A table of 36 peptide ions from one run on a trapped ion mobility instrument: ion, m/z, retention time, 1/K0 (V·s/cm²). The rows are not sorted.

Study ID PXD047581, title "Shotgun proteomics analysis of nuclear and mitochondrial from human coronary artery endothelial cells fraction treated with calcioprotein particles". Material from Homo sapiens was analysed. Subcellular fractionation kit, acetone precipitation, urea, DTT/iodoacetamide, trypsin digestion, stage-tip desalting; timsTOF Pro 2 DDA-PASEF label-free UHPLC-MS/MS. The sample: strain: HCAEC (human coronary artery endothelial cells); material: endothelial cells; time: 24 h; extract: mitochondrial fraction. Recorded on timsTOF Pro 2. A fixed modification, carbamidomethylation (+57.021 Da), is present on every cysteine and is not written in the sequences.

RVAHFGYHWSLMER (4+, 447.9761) RT 22.0 min; 1/K0 = 0.804
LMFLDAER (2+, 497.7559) RT 31.1 min; 1/K0 = 0.870
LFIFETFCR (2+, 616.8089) RT 44.9 min; 1/K0 = 0.917
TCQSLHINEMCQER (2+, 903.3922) RT 14.7 min; 1/K0 = 1.069
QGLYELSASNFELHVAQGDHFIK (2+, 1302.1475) RT 40.8 min; 1/K0 = 1.352
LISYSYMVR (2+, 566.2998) RT 27.1 min; 1/K0 = 0.902
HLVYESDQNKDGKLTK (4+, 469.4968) RT 8.5 min; 1/K0 = 0.780
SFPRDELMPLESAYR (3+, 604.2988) RT 36.3 min; 1/K0 = 0.812
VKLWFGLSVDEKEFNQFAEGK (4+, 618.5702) RT 45.5 min; 1/K0 = 0.870
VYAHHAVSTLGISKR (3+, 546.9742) RT 9.5 min; 1/K0 = 0.851
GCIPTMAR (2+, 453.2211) RT 13.8 min; 1/K0 = 0.796
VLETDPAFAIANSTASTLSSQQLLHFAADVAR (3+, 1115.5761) RT 51.6 min; 1/K0 = 1.173
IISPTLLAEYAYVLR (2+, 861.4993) RT 51.3 min; 1/K0 = 1.119
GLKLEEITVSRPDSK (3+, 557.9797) RT 21.2 min; 1/K0 = 0.841
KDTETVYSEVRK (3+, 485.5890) RT 8.6 min; 1/K0 = 0.775
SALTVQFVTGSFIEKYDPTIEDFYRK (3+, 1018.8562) RT 49.0 min; 1/K0 = 1.085
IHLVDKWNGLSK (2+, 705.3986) RT 20.8 min; 1/K0 = 1.002
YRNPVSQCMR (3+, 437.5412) RT 10.7 min; 1/K0 = 0.733
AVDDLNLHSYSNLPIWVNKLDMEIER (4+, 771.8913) RT 48.1 min; 1/K0 = 1.012
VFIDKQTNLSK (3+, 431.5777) RT 13.6 min; 1/K0 = 0.743
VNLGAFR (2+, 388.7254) RT 19.3 min; 1/K0 = 0.753
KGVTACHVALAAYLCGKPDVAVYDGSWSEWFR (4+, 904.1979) RT 46.1 min; 1/K0 = 1.100
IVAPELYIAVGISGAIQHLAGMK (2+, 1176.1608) RT 53.9 min; 1/K0 = 1.442
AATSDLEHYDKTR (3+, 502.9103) RT 9.5 min; 1/K0 = 0.802
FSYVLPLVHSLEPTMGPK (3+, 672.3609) RT 45.7 min; 1/K0 = 0.870
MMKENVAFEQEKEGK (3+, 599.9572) RT 11.3 min; 1/K0 = 0.894
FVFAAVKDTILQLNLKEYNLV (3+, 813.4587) RT 51.5 min; 1/K0 = 1.012
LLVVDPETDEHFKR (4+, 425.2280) RT 22.3 min; 1/K0 = 0.727
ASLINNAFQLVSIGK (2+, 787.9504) RT 47.3 min; 1/K0 = 1.056
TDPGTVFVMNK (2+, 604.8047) RT 24.8 min; 1/K0 = 0.891
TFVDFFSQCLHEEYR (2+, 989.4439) RT 44.2 min; 1/K0 = 1.196
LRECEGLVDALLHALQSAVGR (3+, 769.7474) RT 52.6 min; 1/K0 = 1.035
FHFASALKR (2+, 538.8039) RT 13.2 min; 1/K0 = 0.869
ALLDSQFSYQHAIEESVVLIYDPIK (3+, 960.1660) RT 51.7 min; 1/K0 = 1.168
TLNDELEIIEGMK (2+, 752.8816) RT 43.3 min; 1/K0 = 1.025
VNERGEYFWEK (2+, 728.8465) RT 19.4 min; 1/K0 = 0.987